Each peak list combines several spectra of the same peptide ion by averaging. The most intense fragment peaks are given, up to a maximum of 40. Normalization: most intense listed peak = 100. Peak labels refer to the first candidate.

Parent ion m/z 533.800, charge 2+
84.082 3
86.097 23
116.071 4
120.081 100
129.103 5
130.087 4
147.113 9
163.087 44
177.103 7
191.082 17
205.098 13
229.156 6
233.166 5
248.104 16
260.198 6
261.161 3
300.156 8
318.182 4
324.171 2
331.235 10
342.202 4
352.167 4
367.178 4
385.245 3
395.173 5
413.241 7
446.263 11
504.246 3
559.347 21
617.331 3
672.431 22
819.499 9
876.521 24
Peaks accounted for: 120.08 [F immonium] | 163.09 [a1] | 876.52 [y8] | 86.10 [L/I immonium] | 672.43 [y6] | 559.35 [y5] | 191.08 [b1] | 248.10 [b2] | 205.10 [internal GF] | 446.26 [y4] | 331.24 [y3] | 147.11 [y1] | 819.50 [y7] | 300.16 [internal LDA] | 177.10 [internal GF-CO] | 413.24 [internal LLDA] | 260.20 [y2] | 129.10 [y1-H2O] | 395.17 [b3] | 233.17 [internal FL-CO] | 367.18 [a3] | 318.18 [internal GFL] | 130.09 [y1-NH3] | 342.20 [internal LLD] | 261.16 [internal FL] | 84.08 [K-NH3 immonium]
Best match: [+43.0058]-FGFLLDALK
Confidence: 0.99
Formula: C52H79N11O13
Matched intensity: 94%
Backbone bonds with an ion: 8 of 8

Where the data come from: Source organism: Escherichia coli. Fragmented using HCD.